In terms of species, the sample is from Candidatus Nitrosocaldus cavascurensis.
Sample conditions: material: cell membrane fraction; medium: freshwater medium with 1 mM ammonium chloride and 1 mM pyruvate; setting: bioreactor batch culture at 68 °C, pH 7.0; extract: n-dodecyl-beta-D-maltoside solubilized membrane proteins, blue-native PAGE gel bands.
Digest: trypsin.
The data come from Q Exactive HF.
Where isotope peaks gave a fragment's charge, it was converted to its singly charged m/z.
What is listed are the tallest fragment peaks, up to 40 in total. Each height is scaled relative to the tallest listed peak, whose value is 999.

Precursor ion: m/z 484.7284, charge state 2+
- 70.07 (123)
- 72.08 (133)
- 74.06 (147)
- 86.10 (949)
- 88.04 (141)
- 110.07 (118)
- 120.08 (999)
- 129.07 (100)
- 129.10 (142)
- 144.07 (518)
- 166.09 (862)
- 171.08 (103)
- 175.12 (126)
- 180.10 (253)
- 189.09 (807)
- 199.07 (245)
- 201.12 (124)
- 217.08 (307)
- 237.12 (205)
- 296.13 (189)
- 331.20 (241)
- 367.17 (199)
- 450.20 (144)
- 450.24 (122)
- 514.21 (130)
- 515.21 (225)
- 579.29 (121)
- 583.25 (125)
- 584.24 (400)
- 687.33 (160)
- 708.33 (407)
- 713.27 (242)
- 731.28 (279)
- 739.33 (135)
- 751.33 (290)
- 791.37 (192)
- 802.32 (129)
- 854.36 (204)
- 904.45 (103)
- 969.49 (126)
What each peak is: 175.12 [y1 +R], 450.24 [y4 +FAG], 579.29 [y5 +E], 708.33 [y6 +E], 791.37 [y7-64], 86.10 [immonium L/I], 120.08 [immonium F]
Proposed sequence: IM[Oxidation]EEFAGR
Match confidence: confident, 99%
Modifications: oxidation on M2; Elemental formula: C41H65N11O14S; Calculated monoisotopic mass: 967.4433 Da; Precursor error: -1.1 ppm; Share of listed intensity explained: 28%; Bonds covered: 4 of 7; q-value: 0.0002; Neutral mass: 967.442 Da